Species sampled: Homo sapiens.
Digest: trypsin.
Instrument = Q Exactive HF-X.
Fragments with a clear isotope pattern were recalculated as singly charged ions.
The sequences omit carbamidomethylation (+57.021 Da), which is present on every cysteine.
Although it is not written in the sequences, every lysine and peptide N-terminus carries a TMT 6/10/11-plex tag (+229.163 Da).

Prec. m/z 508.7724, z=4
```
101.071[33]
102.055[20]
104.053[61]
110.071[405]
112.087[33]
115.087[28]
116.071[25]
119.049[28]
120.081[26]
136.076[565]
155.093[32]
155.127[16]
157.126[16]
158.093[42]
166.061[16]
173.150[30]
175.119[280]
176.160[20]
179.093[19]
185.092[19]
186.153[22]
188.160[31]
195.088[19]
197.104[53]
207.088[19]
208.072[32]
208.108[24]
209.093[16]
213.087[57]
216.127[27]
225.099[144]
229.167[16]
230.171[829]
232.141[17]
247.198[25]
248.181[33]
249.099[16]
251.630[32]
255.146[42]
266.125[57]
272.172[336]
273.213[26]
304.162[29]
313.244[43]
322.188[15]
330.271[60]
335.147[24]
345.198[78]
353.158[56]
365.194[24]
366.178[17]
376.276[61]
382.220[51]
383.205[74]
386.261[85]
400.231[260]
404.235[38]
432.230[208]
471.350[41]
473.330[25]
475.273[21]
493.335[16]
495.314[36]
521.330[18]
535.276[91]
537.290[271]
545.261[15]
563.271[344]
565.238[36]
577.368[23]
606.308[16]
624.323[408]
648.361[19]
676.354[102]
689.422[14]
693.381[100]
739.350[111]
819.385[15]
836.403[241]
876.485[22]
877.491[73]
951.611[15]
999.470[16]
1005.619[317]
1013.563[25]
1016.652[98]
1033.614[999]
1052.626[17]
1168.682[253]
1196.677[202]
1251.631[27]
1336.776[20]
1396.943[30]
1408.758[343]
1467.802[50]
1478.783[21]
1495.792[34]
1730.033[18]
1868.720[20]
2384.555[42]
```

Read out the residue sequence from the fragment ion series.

Charge 4+ and m/z 508.7724 put the neutral mass of the precursor at 2031.060 Da.

y series read C-terminus first; origin at water plus a proton (19.018):
y1 175.119: +156.101 = R
y2 272.172: +97.053 = P
y3 400.231: +128.059 = Q
y4 537.290: +137.059 = H
y5 624.323: +87.033 = S
y6 739.350: +115.027 = D
y7 836.403: +97.053 = P
y8 999.470: +163.067 = Y
MH+ exceeds the last y ion by 1032.60, corresponding to an unresolved gap

b series, N-terminal residue first, counted from a proton (1.007):
b1 345.198: +344.191 = D with the terminal +229.16
b2 432.230: +87.032 = S
b3 563.271: +131.041 = M
b4 676.354: +113.083 = L/I
b5 1033.614: +357.260 = K(+229.16)
b6 1196.677: +163.063 = Y
b8 1408.758: +212.081 = maybe D + P; order not shown
b9 1495.792: +87.034 = S

We match the spectrum to DSMLKYPDSHQPR, calculated mass 2031.061 Da. The mass differences alone cannot distinguish L from I.

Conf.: high
Matched peaks: imm. Q = 101.07; imm. M = 104.05; imm. H = 110.07; imm. R-NH3 = 112.09; imm. Y = 136.08; y1-NH3 = 158.09; y1 = 175.12; internal PD-CO = 185.09; internal SH-CO = 197.10; internal SH-H2O = 207.09; internal PD = 213.09; internal SH = 225.10; whole tag = 230.17; y2-NH3 = 255.15; internal HQ = 266.13; y2 = 272.17; internal SHQ-H2O = 335.15; b1 = 345.20; internal SHQ = 353.16; y3-H2O = 382.22; y3-NH3 = 383.21; y3 = 400.23; a2 = 404.24; b2 = 432.23; internal LK = 471.35; internal KY-CO = 493.34; internal KY = 521.33; a3 = 535.28; y4 = 537.29; b3-H2O = 545.26; b3 = 563.27; internal PDSHQ = 565.24; y5-H2O = 606.31; y5 = 624.32; a4 = 648.36; b4 = 676.35; internal SMLK = 689.42; y6 = 739.35; y7 = 836.40; y8 = 999.47; a5 = 1005.62; b5 = 1033.61; a6 = 1168.68; b6 = 1196.68; b8 = 1408.76; a9 = 1467.80; b9 = 1495.79